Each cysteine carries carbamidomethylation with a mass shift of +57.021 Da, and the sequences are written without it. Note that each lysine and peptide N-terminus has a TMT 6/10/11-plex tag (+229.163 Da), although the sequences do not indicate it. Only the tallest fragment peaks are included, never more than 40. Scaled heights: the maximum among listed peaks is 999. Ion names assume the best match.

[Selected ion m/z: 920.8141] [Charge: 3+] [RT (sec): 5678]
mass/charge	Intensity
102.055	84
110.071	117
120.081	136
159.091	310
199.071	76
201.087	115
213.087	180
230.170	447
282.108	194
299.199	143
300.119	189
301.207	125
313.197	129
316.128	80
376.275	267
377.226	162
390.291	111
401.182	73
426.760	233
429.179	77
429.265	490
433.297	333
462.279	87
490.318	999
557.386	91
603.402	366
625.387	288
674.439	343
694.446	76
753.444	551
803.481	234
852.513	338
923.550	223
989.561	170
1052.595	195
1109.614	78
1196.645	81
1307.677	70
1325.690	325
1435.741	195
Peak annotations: {"imm. E": 102.055, "imm. F": 120.081, "imm. W": 159.091, "internal AE": 201.087, "internal PD": 213.087, "whole tag": 230.170, "internal PDS-18": 282.108, "internal PDS": 300.119, "b1": 301.207, "internal WE": 316.128, "y1": 376.275, "b2": 429.265, "y2": 433.297, "y3": 490.318, "y4": 603.402, "b4": 625.387, "y5": 674.439, "b5": 753.444, "y6": 803.481, "b6": 852.513, "b7": 923.550, "y7": 989.561, "b8": 1052.595, "b9": 1109.614, "b10": 1196.645, "b11-18": 1307.677, "b11": 1325.690, "y11": 1435.741}
Top hit: AQPVQVAEGSEPDSFWEALGGK
Estimated confidence: 0.99
Mods: only the fixed ones | Elemental formula: C118[13C]8H192N28[15N]2O39 | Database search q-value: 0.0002 | Protein: Gelsolin (GSN, Q3SX14) | Residues: 576-597

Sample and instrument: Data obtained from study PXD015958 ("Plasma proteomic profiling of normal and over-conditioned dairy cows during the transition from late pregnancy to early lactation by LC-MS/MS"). Material from Bos taurus was analysed. Sample details: strain: Holstein; material: blood plasma. Digestion was done with trypsin. Instrument of acquisition: Q Exactive Plus.